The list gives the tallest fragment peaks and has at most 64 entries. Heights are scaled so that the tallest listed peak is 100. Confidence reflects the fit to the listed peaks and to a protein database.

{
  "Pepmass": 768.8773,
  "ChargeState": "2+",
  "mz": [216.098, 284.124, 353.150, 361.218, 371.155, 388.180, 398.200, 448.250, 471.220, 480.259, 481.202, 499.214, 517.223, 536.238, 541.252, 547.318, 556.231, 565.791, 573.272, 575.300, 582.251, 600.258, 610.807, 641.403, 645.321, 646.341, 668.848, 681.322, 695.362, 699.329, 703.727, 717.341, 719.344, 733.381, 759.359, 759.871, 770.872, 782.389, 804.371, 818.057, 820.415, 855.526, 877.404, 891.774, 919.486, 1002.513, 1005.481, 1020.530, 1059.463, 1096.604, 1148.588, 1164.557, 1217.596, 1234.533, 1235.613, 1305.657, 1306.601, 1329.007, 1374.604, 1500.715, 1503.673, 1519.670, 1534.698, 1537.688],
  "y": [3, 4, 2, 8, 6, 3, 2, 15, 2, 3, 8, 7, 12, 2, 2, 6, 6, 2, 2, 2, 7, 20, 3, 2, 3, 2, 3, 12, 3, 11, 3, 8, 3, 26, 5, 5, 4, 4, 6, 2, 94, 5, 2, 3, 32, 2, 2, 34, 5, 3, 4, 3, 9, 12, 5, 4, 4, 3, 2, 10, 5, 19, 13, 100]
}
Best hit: ETASQTVSGEVSSVR, high, 99%
PTMs: none; Molecular formula: C61H105N19O27; Calculated monoisotopic mass: 1535.7427 Da; Error: -1.7 ppm; Protein match: Serine/threonine-protein phosphatase 4 regulatory subunit 2 (Ppp4r2, Q0VGB7); Position in protein: 258-272; Residues the ladder does not order: E1-A3, G9-E10, S13-R15
Explained peaks: 820.42 y8 | 1020.53 y10 | 919.49 y9 | 733.38 y7 | 600.26 b6-H2O | 448.25 y4 | 517.22 b5 | 699.33 b7-H2O | 361.22 y3 | 717.34 b7 | 499.21 b5-H2O | 371.16 b4-H2O | 804.37 b8 | 547.32 y5 | 759.87 precursor-H2O++ | 1235.61 y12 | 1148.59 y11 | 284.12 b3-H2O | 388.18 int TASQ | 645.32 y13-NH3++ | 216.10 int SQ | 565.79 y11-H2O++ | 1002.51 y10-H2O

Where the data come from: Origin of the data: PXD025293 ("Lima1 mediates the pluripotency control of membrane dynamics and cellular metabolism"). Sample source (organism): Mus musculus. Conditions of this sample: treatment: proximity-dependent biotinylation of Lima1 interactors; extract: anti-biotin antibody enrichment of biotinylated peptides. Cleavage enzyme: trypsin. Instrument = timsTOF Pro. Processing: isotope clusters collapsed and converted to charge 1; other peaks left as measured.